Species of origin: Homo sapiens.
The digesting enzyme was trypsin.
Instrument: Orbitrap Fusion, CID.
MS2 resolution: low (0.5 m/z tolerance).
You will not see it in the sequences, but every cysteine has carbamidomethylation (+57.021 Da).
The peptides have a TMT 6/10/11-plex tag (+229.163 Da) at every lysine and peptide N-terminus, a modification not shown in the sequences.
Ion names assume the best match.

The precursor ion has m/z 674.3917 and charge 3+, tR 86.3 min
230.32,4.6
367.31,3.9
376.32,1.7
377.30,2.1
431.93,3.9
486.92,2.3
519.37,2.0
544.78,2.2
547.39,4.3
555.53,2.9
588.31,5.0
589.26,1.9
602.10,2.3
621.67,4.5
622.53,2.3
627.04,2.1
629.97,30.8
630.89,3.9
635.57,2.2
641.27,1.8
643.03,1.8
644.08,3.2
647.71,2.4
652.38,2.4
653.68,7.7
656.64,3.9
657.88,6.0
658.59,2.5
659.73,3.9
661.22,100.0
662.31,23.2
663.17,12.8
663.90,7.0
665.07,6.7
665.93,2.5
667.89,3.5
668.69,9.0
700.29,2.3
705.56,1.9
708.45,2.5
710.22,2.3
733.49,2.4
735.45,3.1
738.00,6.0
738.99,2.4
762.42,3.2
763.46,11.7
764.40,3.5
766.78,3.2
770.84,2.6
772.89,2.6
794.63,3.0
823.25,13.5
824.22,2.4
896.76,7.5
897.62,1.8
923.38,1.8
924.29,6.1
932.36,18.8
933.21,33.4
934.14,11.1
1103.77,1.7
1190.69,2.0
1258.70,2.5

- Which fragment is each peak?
  376.32 = y1 +K; 733.49 = y2 +K; 367.31 = y2++; 1258.70 = y7; 629.97 = y7++; 738.00 = y9++ +SE; 794.63 = y10++ +I; 377.30 = b1 +F; 547.39 = b3 +GI; 763.46 = b5 +SE; 823.25 = y11++ or b11++; 668.69 = prec-H2O+++; 764.40 = b5 isotope

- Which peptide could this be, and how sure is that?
  FGISEPGNQEKK
ID confidence: 0.99